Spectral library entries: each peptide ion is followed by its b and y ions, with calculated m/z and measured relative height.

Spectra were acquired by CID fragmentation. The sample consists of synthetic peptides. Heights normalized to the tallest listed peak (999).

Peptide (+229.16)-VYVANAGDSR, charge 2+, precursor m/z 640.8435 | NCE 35
  262.151; 629 y2
  329.239; 120 b1
  377.178; 50 y3
  476.728; 20 y9^2
  492.302; 100 b2
  505.237; 20 y5
  591.370; 150 b3
  619.279; 150 y6
  662.407; 70 b4
  690.317; 130 y7
  776.450; 60 b5
  789.385; 70 y8
  847.488; 70 b6
  904.509; 50 b7
  952.448; 200 y9
  1019.536; 999 b8
  1106.568; 80 b9

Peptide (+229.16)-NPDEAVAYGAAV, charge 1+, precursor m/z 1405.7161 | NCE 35
  441.266; 10 b2
  556.293; 370 b3
  685.335; 320 b4
  756.373; 509 b5
  855.441; 799 b6
  926.478; 999 b7
  1062.510; 50 y11
  1089.541; 799 b8
  1146.563; 500 b9
  1217.600; 869 b10
  1288.637; 749 b11

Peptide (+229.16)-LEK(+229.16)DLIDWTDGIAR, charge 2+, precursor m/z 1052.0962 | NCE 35
  343.254; 10 b1
  416.262; 460 y4
  472.297; 70 b2
  531.289; 20 y5
  632.336; 20 y6
  643.392; 110 b7^2
  736.432; 20 b8^2
  786.956; 20 b9^2
  816.451; 120 y12^2
  818.416; 989 y7
  829.555; 70 b3
  844.469; 90 b10^2
  872.980; 100 b11^2
  880.973; 30 y13^2
  929.522; 40 b12^2
  933.442; 80 y8
  944.582; 549 b4
  965.040; 70 b13^2
  1057.666; 60 b5
  1159.611; 330 y10
  1170.750; 120 b6
  1274.638; 60 y11
  1285.777; 999 b7
  1471.856; 30 b8
  1572.904; 10 b9
  1631.895; 30 y12
  1687.931; 380 b10
  1744.952; 10 b11
  1760.938; 30 y13
  1858.036; 10 b12
  1929.073; 40 b13

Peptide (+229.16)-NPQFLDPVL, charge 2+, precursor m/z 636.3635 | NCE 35
  231.170; 52 y2
  328.223; 431 y3
  344.213; 103 b1
  441.266; 155 b2
  443.250; 431 y4
  556.334; 396 y5
  569.324; 103 b3
  703.403; 86 y6
  716.393; 189 b4
  829.477; 654 b5
  831.461; 189 y7
  928.514; 207 y8
  944.504; 999 b6
  1041.557; 52 b7
  1140.625; 17 b8

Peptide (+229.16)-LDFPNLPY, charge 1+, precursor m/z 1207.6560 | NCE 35
  458.281; 250 b2
  603.314; 20 y5
  605.350; 320 b3
  702.402; 20 b4
  750.382; 40 y6
  816.445; 300 b5
  929.529; 999 b6
  1026.582; 180 b7

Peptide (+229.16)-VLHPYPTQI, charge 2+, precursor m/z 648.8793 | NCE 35
  260.160; 50 y2
  329.239; 30 b1
  361.208; 20 y3
  420.252; 90 b5^2
  442.323; 100 b2
  458.261; 609 y4
  468.779; 20 b6^2
  519.303; 60 b7^2
  579.382; 599 b3
  583.332; 180 b8^2
  621.324; 30 y5
  676.434; 30 b4
  718.377; 320 y6
  839.498; 999 b5
  855.436; 10 y7
  1037.598; 20 b7

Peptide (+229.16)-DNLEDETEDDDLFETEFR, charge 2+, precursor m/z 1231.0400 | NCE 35
  345.197; 30 b1
  451.230; 10 y3
  459.240; 100 b2
  552.278; 150 y4
  572.324; 120 b3
  586.267; 10 y9^2
  681.320; 60 y5
  701.367; 250 b4
  816.394; 999 b5
  828.389; 90 y6
  941.473; 919 y7
  945.436; 210 b6
  1001.924; 30 y16^2
  1046.484; 70 b7
  1056.500; 639 y8
  1171.527; 500 y9
  1175.526; 150 b8
  1286.554; 190 y10
  1290.553; 490 b9
  1405.580; 529 b10
  1415.596; 80 y11
  1516.644; 230 y12
  1520.607; 629 b11
  1633.691; 140 b12
  1645.686; 659 y13
  1760.713; 180 y14
  1780.760; 90 b13
  1889.756; 80 y15
  1909.802; 130 b14

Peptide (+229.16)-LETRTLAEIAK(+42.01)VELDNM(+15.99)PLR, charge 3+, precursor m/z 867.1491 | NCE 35
  343.254; 40 b1
  365.226; 20 b4^2
  385.256; 80 y3
  415.750; 20 b5^2
  437.726; 20 y7^2
  472.297; 100 b2
  507.811; 30 b7^2
  532.291; 20 y4
  572.332; 270 b8^2
  573.345; 50 b3
  628.874; 160 b9^2
  636.834; 20 y10^2
  646.334; 579 y5
  664.393; 240 b10^2
  672.353; 40 y11^2
  728.895; 20 y12^2
  729.446; 20 b4
  749.446; 519 b11^2
  761.361; 90 y6
  793.416; 50 y13^2
  798.980; 539 b12^2
  828.935; 30 y14^2
  830.493; 40 b5
  874.445; 60 y7
  885.477; 30 y15^2
  920.043; 230 b14^2
  936.001; 20 y16^2
  943.577; 30 b6
  977.557; 999 b15^2
  1003.488; 170 y8
  1014.051; 30 y17^2
  1014.615; 40 b7
  1034.578; 210 b16^2
  1064.575; 100 y18^2
  1102.556; 110 y9
  1108.096; 50 b17^2
  1129.096; 40 y19^2
  1143.657; 70 b8
  1156.622; 20 b18^2
  1213.164; 100 b19^2
  1256.741; 60 b9
  1272.662; 30 y10
  1327.778; 80 b10
  1343.699; 30 y11
  1456.783; 20 y12
  1497.884; 30 b11
  1596.952; 20 b12